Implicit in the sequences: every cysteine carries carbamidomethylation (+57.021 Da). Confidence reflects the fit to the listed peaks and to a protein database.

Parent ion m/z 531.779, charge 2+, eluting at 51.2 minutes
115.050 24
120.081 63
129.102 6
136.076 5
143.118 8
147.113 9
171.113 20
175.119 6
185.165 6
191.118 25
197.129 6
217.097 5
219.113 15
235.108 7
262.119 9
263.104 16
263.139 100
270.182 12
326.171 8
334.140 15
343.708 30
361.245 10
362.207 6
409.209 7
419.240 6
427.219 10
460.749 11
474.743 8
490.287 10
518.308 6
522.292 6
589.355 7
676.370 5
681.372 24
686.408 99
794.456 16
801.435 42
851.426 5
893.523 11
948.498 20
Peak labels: b1+ = 115.050 | F immonium = 120.081 | y1-H2O+ = 129.102 | y1+ = 147.113 | int PV = 197.129 | int FD-CO = 235.108 | b2+ = 262.119 | int FD = 263.104 | int PVE = 326.171 | y6++ = 343.708 | y3+ = 361.245 | int PVET = 427.219 | y4+ = 490.287 | y5+ = 589.355 | y6+ = 686.408 | y7+ = 801.435 | y8+ = 948.498
Matches:
- (+43.01)-AFDPVETIK	leaning
Precursor neutral mass: 1061.543 Da

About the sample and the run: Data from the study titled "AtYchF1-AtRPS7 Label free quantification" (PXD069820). The sample analysed here came from Arabidopsis thaliana. Sample conditions: material: whole seedlings; time: 11 days old. enzyme=trypsin. MS/MS on Orbitrap Fusion Lumos, fragmentation by HCD.